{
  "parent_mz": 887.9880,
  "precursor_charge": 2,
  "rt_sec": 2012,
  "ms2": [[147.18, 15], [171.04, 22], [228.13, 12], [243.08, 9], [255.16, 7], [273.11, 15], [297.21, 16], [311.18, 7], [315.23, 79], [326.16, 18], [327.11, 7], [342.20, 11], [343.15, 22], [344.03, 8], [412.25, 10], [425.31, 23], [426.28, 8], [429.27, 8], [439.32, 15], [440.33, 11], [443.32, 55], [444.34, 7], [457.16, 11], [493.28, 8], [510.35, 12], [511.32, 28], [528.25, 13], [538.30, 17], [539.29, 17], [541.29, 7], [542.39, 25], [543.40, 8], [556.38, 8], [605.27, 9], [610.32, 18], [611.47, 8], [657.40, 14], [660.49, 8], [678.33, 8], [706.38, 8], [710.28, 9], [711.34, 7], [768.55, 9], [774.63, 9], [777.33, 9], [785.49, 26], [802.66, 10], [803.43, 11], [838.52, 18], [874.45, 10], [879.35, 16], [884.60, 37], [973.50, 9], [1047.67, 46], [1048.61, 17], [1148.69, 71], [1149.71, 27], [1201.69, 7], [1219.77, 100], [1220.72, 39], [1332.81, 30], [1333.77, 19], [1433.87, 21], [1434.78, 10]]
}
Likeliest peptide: VAGNTLATYVQDVKPAK
Estimated confidence: 0.99
Molecular formula: C79H131N21O25 | Calculated mass: 1773.9625 Da | Precursor error: -0.6 ppm | Intensity explained: 74% | Species: Ruminiclostridium cellulolyticum | Precursor neutral mass: 1773.961 Da | Termini: one end was not made by the enzyme | Residues whose order the peaks leave open: V13-K14, P15-A16
Peak identities: 147.18 (y1), 315.23 (y3), 542.39 (y5), 657.40 (y6), 785.49 (y7), 884.60 (y8), 1047.67 (y9), 1148.69 (y10), 1219.77 (y11), 1332.81 (y12), 1433.87 (y13), 774.63 (y14^2), 838.52 (y16^2), 171.04 (b2), 228.13 (b3), 342.20 (b4), 556.38 (b6), 297.21 (y3-H2O), 768.55 (y7-NH3), 1201.69 (y11-H2O), 538.30 (b6-H2O), 539.29 (b6-NH3), 610.32 (b7-NH3), 874.45 (b9-NH3), 973.50 (b10-NH3), 425.31 (b5-H2O or y4-H2O), 443.32 (y4 or b5), 879.35 (precursor-H2O^2), 543.40 (y5 M+1), 611.47 (b7-NH3 M+1), 1048.61 (y9 M+1), 1149.71 (y10 M+1), 1220.72 (y11 M+1), 1333.77 (y12 M+1), 1434.78 (y13 M+1)

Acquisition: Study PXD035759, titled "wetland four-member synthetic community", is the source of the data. Sample details: organism: Ruminiclostridium cellulolyticum + Desulfovibrio vulgaris + Methanospirillum hungatei + Methanosaeta concilii; strain: H10 + Hildenborough + JF-1 + GP6; material: cells (quad-culture cell pellet); medium: modified VM medium with 10 g/L cellulose. Enzymatic digestion was performed using trypsin. The instrument was LTQ Orbitrap Elite, and the fragmentation method was HCD. Expect fragment mass errors of up to 0.5 m/z.